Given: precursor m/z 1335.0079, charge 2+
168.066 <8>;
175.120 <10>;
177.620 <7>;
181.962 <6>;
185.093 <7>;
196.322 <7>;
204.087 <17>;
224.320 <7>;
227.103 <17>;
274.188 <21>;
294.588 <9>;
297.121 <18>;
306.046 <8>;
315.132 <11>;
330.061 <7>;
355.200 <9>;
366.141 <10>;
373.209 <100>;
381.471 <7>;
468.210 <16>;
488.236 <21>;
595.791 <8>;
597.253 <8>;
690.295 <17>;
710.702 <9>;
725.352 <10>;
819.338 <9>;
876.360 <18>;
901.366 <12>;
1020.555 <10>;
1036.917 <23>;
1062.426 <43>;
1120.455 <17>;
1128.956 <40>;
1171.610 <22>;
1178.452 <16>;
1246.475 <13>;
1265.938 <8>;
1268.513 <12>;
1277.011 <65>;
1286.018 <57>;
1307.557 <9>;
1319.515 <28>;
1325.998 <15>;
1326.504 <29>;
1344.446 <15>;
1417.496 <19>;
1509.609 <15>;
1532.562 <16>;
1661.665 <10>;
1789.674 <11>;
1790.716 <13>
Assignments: no assignments
Best hit: none found

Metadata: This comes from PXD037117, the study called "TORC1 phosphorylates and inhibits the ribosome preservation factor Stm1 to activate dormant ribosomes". The study covers Saccharomyces cerevisiae and Homo sapiens. Spectra from Orbitrap Fusion Lumos.